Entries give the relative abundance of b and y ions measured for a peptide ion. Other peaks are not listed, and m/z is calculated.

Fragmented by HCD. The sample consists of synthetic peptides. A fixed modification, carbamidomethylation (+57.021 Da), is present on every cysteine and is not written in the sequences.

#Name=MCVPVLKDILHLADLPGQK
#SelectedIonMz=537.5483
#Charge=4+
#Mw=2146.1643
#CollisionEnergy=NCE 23
MZ,norm. int.,ion
147.113,5,y1
292.078,13,b2
421.243,7,y8(2+)
429.246,6,y4
436.239,8,b11(3+)
473.933,9,b12(3+)
489.772,5,y9(2+)
497.612,12,b13(3+)
535.955,7,b14(3+)
573.649,5,b15(3+)
586.349,27,y16(3+)
619.372,44,y17(3+)
653.854,6,b11(2+)
657.357,8,y6
660.370,6,y12(2+)
672.715,100,y18(3+)
728.394,17,y7
841.478,8,y8
879.020,15,y16(2+)

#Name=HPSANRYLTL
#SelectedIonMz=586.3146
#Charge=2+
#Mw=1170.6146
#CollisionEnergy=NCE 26
MZ,norm. int.,ion
132.102,4,y1
233.150,6,y2
235.119,62,b2
470.243,9,b8(2+)
517.785,100,y9(2+)
520.767,12,b9(2+)
779.441,4,y6
850.478,13,y7
937.510,61,y8
1034.563,82,y9

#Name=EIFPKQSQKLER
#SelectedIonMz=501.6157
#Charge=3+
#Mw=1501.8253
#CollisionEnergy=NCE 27
MZ,norm. int.,ion
175.119,3,y1
209.126,1,y3(2+)
243.134,15,b2
273.174,1,y4(2+)
304.162,2,y2
337.203,1,y5(2+)
380.719,2,y6(2+)
390.202,1,b3
417.246,9,y3
444.749,3,y7(2+)
508.796,15,y8(2+)
543.801,1,b9(2+)
545.341,6,y4
557.322,100,y9(2+)
600.343,1,b10(2+)
630.857,71,y10(2+)
664.864,1,b11(2+)
673.399,1,y5
687.399,2,y11(2+)
743.409,1,b6
760.431,3,y6
830.441,1,b7
888.490,4,y7
1016.585,1,y8
1086.594,1,b9
1113.637,1,y9

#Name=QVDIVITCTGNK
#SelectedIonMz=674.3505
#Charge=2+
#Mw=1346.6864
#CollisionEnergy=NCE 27
MZ,norm. int.,ion
147.113,4,y1
228.134,26,b2
261.156,4,y2
318.177,6,y3
343.161,21,b3
419.225,9,y4
446.731,1,y8(2+)
456.245,17,b4
503.273,1,y9(2+)
555.314,9,b5
560.787,1,y10(2+)
579.255,18,y5
668.398,2,b6
680.303,69,y6
769.445,1,b7
793.387,100,y7
892.456,86,y8
929.476,1,b8
1005.540,16,y9
1120.567,66,y10
1201.588,1,b11
1219.635,4,y11

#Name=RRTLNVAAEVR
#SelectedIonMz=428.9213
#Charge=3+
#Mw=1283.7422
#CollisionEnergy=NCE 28
MZ,norm. int.,ion
157.108,1,b2(2+)
175.119,16,y1
207.632,2,b3(2+)
237.637,1,y4(2+)
264.174,1,b4(2+)
273.156,1,y5(2+)
274.187,60,y2
321.196,6,b5(2+)
322.690,1,y6(2+)
370.730,4,b6(2+)
403.230,5,y3
406.248,6,b7(2+)
441.767,12,b8(2+)
474.267,15,y4
506.288,100,b9(2+)
545.304,22,y5
555.823,9,b10(2+)
564.828,6,y10(2+)
641.384,1,b5
758.416,2,y7
871.500,1,y8
972.547,1,y9
1011.569,1,b9

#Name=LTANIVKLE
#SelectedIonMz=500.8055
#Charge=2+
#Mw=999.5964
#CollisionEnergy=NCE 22
MZ,norm. int.,ion
148.060,20,y1
215.139,65,b2
261.145,19,y2
286.176,4,b3
358.221,1,y6(2+)
370.737,1,b7(2+)
389.239,30,y3
393.740,13,y7(2+)
400.219,19,b4
427.279,4,b8(2+)
444.263,10,y8(2+)
488.308,72,y4
513.303,19,b5
601.392,22,y5
612.372,11,b6
715.435,39,y6
740.466,9,b7
786.472,100,y7
853.551,16,b8
887.520,23,y8

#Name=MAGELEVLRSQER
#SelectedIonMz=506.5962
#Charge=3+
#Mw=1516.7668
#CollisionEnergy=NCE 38
MZ,norm. int.,ion
175.119,25,y1
203.085,11,b2
260.106,4,b3
304.162,2,y2
338.180,1,y5(2+)
394.722,3,y6(2+)
432.220,2,y3
444.257,16,y7(2+)
502.233,2,b5
508.778,11,y8(2+)
519.252,13,y4
565.320,37,y9(2+)
629.841,8,y10(2+)
658.352,100,y11(2+)
675.353,1,y5
693.870,91,y12(2+)
788.437,1,y6
843.428,1,b8
887.506,1,y7
999.529,15,b9

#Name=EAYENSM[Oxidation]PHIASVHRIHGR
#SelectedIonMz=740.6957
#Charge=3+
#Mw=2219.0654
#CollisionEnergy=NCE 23
MZ,norm. int.,ion
201.087,21,b2
364.150,14,b3
516.794,21,y9(2+)
573.336,13,y10(2+)
690.392,100,y12(2+)
723.322,22,b13(2+)
763.910,20,y13(2+)
807.426,58,y14(2+)
864.447,90,y15(2+)
928.968,81,y16(2+)
1010.500,46,y17(2+)